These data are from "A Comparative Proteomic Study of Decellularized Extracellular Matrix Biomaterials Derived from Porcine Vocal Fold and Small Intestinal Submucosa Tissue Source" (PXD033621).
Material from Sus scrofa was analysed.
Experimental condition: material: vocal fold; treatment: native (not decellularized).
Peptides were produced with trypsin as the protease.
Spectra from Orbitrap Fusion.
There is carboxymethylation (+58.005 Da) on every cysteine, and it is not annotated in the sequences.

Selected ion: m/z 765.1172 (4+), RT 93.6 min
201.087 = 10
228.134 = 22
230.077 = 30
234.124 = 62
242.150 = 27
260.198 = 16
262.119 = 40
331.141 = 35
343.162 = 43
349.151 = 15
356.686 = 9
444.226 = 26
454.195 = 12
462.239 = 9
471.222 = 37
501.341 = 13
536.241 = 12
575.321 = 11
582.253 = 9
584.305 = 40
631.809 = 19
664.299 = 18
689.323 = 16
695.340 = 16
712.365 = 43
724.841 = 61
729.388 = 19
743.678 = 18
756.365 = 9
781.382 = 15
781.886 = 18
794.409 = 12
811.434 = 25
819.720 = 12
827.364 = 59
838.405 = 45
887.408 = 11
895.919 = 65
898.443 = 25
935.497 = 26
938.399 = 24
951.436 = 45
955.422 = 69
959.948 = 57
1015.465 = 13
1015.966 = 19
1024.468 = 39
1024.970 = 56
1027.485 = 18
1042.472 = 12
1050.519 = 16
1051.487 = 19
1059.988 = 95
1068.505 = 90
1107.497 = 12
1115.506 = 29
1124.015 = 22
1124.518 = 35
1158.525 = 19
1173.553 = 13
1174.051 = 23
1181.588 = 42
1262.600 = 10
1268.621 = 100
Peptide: NDLQLQVQAEQDNLADAEERCDQLIK
Posterior probability: 0.99
PTMs: only the fixed ones
Chemical formula: C125H205N37O50S
Theoretical neutral mass: 3056.4357 Da
Matched intensity: 56%
Measured neutral mass: 3056.440 Da
Residues the ladder does not order: N1-D2, A17-D22, Q23-L24, I25-K26
Peak labels:
mz,ion
260.198,y2
501.341,y4
1262.600,y10
631.809,y10++
689.323,y11++
724.841,y12++
781.382,y13++
838.405,y14++
895.919,y15++
959.948,y16++
1024.468,y17++
1059.988,y18++
1124.015,y19++
1173.553,y20++
230.077,b2
343.162,b3
471.222,b4
584.305,b5
712.365,b6
811.434,b7
887.408,y15-NH3++
951.436,y16-NH3++
1015.465,y17-H2O++
1115.506,y19-NH3++
454.195,b4-NH3
695.340,b6-NH3
794.409,b7-NH3
201.087,int(AE)
228.134,int(QV)
242.150,int(LQ)
781.886,y13++ isotope
1015.966,y17-H2O++ isotope
1024.970,y17++ isotope
1124.518,y19++ isotope
1174.051,y20++ isotope
Apparently also in the isolation window: NFSLLQYQCDLK (2+, m/z 765.37): b2 262.119, b3 349.151, b4 462.239, y4 536.241, b5 575.321, y5 664.299, y6 827.364, y7 955.422, y8 1068.505, y9 1181.588, y10 1268.621